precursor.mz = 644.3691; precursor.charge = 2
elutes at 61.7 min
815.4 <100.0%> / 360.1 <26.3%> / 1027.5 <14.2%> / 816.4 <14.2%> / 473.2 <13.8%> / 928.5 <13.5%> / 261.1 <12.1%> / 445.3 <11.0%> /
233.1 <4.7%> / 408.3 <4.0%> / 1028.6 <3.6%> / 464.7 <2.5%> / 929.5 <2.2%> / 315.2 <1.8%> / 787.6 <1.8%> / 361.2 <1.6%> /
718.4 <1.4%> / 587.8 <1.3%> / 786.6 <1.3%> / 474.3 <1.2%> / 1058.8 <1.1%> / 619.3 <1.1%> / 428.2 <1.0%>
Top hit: IFVIPVEDTVR
Probability: 0.99
Not ruled out: none in contention
Modified residues: none
Molecular formula: C60H98N14O17
Calculated monoisotopic mass: 1286.7234 Da
Precursor mass error: +0.2 ppm
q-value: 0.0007
Neutral mass: 1286.724 Da
Residues whose order the peaks leave open: I1-F2, P5-R11
Fragment matches:
- 233.1: a2
- 261.1: b2
- 360.1: b3
- 361.2: b3 13C
- 408.3: y7++
- 445.3: a4
- 464.7: y8++
- 473.2: b4
- 474.3: b4 13C
- 815.4: y7
- 816.4: y7 13C
- 928.5: y8
- 929.5: y8 13C
- 1027.5: y9
- 1028.6: y9 13C

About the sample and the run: Proteins were digested with trypsin. Run on LTQ Orbitrap Velos, fragmented with CID. MS2 resolution: low (0.5 m/z tolerance).